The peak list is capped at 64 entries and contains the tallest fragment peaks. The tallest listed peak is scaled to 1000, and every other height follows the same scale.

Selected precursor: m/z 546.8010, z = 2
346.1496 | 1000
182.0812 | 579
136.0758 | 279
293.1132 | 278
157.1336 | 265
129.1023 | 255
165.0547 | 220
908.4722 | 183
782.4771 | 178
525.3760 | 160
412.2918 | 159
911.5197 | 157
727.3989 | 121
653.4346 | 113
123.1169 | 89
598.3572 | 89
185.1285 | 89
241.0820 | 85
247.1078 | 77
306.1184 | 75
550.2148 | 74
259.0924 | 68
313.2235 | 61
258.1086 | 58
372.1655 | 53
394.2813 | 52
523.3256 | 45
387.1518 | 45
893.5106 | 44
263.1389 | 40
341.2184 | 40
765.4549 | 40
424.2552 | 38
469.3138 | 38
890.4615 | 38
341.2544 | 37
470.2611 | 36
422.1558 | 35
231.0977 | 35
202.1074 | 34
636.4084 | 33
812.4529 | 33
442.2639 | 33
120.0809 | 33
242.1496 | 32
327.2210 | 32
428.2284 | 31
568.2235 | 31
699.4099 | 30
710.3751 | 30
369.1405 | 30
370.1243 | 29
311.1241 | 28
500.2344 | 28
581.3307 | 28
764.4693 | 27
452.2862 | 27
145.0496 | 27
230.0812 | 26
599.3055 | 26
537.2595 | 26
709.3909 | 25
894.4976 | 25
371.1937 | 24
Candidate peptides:
#1 ALKVLQEEY (near certain)
Mods: none
Calculated mass: 1091.5863 Da
Precursor error: +1.1 ppm
Matched intensity: 58%
Bonds covered: 7 of 8
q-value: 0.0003
From protein: Na(+)/citrate cotransporter (SLC13A5, Q86YT5)
Fragment ions:
182.0812 → y1
136.0758 → imm Y
293.1132 → y2-H2O
157.1336 → a2
908.4722 → y7
782.4771 → b7
525.3760 → b5
412.2918 → b4
911.5197 → b8
653.4346 → b6
185.1285 → b2
241.0820 → EE-H2O internal
550.2148 → y4-H2O
259.0924 → EE internal
313.2235 → b3
258.1086 → QE internal
394.2813 → b4-H2O
387.1518 → QEE internal
893.5106 → b8-H2O
341.2184 → VLQ internal
765.4549 → b7-NH3
469.3138 → KVLQ internal
890.4615 → y7-H2O
341.2544 → LKV internal
470.2611 → VLQE internal
422.1558 → y3-H2O
231.0977 → EE-CO internal
636.4084 → b6-NH3
242.1496 → LQ internal
327.2210 → b6 2+
568.2235 → y4
369.1405 → QEE-H2O internal
311.1241 → y2
500.2344 → LQEE internal
764.4693 → b7-H2O
894.4976 → b8-NH3
371.1937 → LQE internal

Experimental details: Biological source: Homo sapiens. Sample details: extract: HLA-I bound peptides (immunoprecipitation). No protease step here; the peptides were measured undigested. Spectra from Orbitrap Fusion Lumos, fragmentation method HCD.